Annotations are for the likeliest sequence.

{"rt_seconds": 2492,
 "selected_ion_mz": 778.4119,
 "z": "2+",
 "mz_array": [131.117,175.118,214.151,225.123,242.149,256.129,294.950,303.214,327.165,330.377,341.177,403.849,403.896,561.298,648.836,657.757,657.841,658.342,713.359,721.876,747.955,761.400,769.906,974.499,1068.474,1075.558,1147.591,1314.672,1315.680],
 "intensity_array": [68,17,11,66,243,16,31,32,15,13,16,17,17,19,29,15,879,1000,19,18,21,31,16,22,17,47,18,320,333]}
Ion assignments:
mz,ion
175.118,y_1
303.214,y_2
561.298,y_4
974.499,y_7
1075.558,y_8
1314.672,y_11
657.841,y_11 2+
721.876,y_12 2+
242.149,b_2
648.836,y_11-H2O 2+
713.359,y_12-NH3 2+
225.123,b_2-NH3
214.151,a_2
769.906,p-NH3 2+
658.342,y_11 2+ isotope
1315.680,y_11 isotope
Candidate peptides: {"LQPAATWNLEEKR": "firm"}
Modifications: none
Elemental formula: C69H110N20O21
Mass error: -4.0 ppm
Share of listed intensity explained: 91%
From protein: F-BAR domain only protein 1 (FCHO1, O14526)
Protein positions: 803-815
Species: Homo sapiens

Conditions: The material is from Homo sapiens. Protein digestion was performed with trypsin. These are HCD spectra.